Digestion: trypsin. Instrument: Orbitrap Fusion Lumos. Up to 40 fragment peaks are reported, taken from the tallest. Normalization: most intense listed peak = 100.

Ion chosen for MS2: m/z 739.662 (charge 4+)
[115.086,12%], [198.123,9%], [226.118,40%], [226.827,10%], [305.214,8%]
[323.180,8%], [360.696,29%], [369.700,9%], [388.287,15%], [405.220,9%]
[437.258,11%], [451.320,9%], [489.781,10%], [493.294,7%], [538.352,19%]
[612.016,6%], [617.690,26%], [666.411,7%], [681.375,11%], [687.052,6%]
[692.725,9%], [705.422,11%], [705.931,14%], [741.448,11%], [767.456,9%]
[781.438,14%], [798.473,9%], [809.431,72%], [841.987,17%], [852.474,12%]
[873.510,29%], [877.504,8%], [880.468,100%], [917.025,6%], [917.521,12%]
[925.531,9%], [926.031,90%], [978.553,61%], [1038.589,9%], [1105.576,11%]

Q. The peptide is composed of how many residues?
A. The peptide is 21 residues long.

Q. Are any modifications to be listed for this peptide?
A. Yes, the following: a TMTpro tag on the N-terminus, a TMTpro tag on K15 and a TMTpro tag on K21.

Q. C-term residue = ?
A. Lysine, K.

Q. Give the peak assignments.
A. PQ-CO internal 198.123 | PQ internal 226.118 | tag ion 305.214 | y1 451.320 | y6++ 489.781 | b2 493.294 | y2 538.352 | y12+++ 617.690 | y3 666.411 | b4 681.375 | y14+++ 692.725 | SNAK(+304.21) internal 705.422 | y7++ 705.931 | y8++ 741.448 | y4 767.456 | a6 781.438 | y9++ 798.473 | b6 809.431 | y10++ 841.987 | a7 852.474 | PASNAK(+304.21) internal 873.510 | y11++ 877.504 | b7 880.468 | y12-H2O++ 917.025 | y12-NH3++ 917.521 | y12++ 926.031 | y6 978.553 | y14++ 1038.589 | b9 1105.576

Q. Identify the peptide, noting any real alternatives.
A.
1. (+304.21)-STSTGAAPQPASNAK(+304.21)PNTQSK(+304.21) 99%

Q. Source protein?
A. Putative phosphate regulon protein (Bd2761, Q6MJL4), residues 297 to 317.

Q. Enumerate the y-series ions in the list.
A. y1, y2, y3, y4, y6, y7, y8, y9, y10, y11, y12 and y14.

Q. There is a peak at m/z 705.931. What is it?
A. m/z: 705.931 | Ion: y7++ | Description: the last 7 residues (KPNTQSK), charge 2+